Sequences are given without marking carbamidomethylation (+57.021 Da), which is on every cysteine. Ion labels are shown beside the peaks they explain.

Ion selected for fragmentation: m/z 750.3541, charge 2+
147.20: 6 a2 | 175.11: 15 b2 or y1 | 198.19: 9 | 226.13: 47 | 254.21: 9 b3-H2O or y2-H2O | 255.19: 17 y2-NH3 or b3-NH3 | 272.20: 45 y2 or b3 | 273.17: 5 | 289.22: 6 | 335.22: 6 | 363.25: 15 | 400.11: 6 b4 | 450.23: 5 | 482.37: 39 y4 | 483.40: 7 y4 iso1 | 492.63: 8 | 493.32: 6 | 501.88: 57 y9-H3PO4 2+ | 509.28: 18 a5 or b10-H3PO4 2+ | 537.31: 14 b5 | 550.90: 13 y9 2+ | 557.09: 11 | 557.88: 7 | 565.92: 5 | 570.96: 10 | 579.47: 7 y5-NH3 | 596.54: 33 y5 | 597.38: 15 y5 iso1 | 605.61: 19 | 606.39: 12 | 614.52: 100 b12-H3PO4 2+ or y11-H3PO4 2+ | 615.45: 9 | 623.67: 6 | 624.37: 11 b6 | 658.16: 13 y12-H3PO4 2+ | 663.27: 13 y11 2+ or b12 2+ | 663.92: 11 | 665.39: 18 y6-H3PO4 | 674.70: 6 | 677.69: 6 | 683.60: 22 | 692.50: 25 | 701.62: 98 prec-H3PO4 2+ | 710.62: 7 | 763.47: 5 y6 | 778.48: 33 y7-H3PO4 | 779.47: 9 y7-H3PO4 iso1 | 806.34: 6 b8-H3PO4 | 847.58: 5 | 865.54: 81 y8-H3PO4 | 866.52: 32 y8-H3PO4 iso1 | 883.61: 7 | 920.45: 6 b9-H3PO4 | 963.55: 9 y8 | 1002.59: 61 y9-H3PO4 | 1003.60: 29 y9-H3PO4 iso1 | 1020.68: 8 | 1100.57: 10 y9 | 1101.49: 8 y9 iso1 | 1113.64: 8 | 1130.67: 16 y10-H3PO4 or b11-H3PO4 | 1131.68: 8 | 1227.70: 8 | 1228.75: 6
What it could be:
* SSPQHSLS[Phospho]NPLPR - 80%
* SSPQHS[Phospho]LSNPLPR - 15%
Positional isomers that this scan does not fully resolve.
Taxon: Homo sapiens

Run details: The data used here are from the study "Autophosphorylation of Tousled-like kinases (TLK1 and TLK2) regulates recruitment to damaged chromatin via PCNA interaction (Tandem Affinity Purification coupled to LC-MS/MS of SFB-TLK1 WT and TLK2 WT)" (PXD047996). Origin (species): Homo sapiens. Data were collected on Orbitrap Fusion. Fragment tolerance: 0.5 m/z.